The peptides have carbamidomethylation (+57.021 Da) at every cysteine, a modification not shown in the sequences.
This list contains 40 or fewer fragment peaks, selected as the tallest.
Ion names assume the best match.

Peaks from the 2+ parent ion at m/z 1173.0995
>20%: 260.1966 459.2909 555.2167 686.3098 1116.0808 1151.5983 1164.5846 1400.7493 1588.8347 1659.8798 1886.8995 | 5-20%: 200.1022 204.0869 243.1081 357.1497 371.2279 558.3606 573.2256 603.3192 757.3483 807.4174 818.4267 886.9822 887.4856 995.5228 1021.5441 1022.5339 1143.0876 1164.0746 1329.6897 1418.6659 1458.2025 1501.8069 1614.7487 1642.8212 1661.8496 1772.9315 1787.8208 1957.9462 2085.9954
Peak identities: 200.1022 [int. AQ], 243.1081 [b_2], 260.1966 [y_2], 357.1497 [b_3], 371.2279 [y_3-NH3], 459.2909 [y_4], 555.2167 [b_5-H2O], 558.3606 [y_5], 573.2256 [b_5], 686.3098 [b_6], 757.3483 [b_7], 886.9822 [y_16^2], 887.4856 [y_16^2 M+1], 1116.0808 [y_20^2], 1164.0746 [precursor-H2O^2], 1164.5846 [precursor-NH3^2], 1400.7493 [y_12], 1501.8069 [y_13], 1588.8347 [y_14], 1659.8798 [y_15], 1787.8208 [b_16], 1886.8995 [b_17], 1957.9462 [b_18], 2085.9954 [b_19]
Candidates, best first:
#1 (carb)-AQNSELASTANMLREQVAQLK | 0.99
Modifications: carbamylation on the N-terminus
Share of listed intensity explained: 69%
Protein match: Transcription factor Jun (JUN, P05412)
Species: Homo sapiens
Stretches of unproven order: S4-E5, A10-Q16, L20-K21

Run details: Source species: Homo sapiens. Recorded for this sample: strain: U2OS; treatment: hydroxyurea; time: 24 h; extract: His10-SUMO-2 conjugate purification (denaturing). The proteins had been digested by trypsin. Fragmentation by HCD.